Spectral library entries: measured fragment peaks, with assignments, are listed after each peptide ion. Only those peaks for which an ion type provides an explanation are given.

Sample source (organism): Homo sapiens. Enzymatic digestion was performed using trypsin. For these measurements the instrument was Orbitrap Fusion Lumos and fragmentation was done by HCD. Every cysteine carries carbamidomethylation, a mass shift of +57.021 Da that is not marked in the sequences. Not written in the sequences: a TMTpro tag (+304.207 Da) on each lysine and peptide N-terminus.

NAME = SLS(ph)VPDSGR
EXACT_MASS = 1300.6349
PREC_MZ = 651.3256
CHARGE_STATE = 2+
#质荷比	相对强度	归属
158.093	795	y1-NH3
175.119	2002	y1
213.087	663	PD internal
232.141	495	y2
302.146	562	y3-NH3
305.215	1678	cleaved tag
319.173	10000	y3
392.247	1562	b1
505.331	614	b2
514.226	1255	y5-NH3
531.253	2284	y5
574.353	2119	b3-H3PO4
602.337	9800	prec-H3PO4++
630.321	1080	y6
673.421	2712	b4-H3PO4
699.343	547	y7-H3PO4
812.427	617	y8-H3PO4
885.501	1638	b6-H3PO4
Certainty: 99%

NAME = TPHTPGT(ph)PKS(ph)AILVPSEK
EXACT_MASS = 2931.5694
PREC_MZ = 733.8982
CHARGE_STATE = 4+
#质荷比	相对强度	归属
110.071	709	immonium H
235.119	587	PH internal
305.215	1323	cleaved tag
320.691	1787	b3++
336.096	559	PGT(ph) internal
371.214	2277	b4++
382.727	1948	y4++
406.262	4150	b1
451.320	2612	y1
489.770	1790	b7-H3PO4++
580.363	1650	y2
612.379	656	a3
640.374	2029	b3
667.395	2827	y3
713.427	853	a4
723.411	589	b4-H2O
741.421	2357	b4
764.447	10000	y4
863.515	806	y5
978.533	569	b7-H3PO4
Certainty: 99%

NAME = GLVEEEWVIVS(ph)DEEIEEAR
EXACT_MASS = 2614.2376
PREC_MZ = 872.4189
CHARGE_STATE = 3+
#质荷比	相对强度	归属
159.092	6045	immonium W
175.119	2856	y1
241.082	1777	EE-H2O internal
246.156	1614	y2
259.092	1678	EE internal
305.214	3894	cleaved tag
362.236	1152	b1
375.199	1151	y3
475.320	1697	b2
574.388	2245	b3
617.326	1141	y5
703.431	3574	b4
832.474	2725	b5
875.410	1619	y7
961.516	10000	b6
1059.458	2522	y9-H3PO4
1147.596	1035	b7
1158.527	3828	y10-H3PO4
1246.662	1041	b8
1271.610	3176	y11-H3PO4
1370.678	1038	y12-H3PO4
Certainty: 99%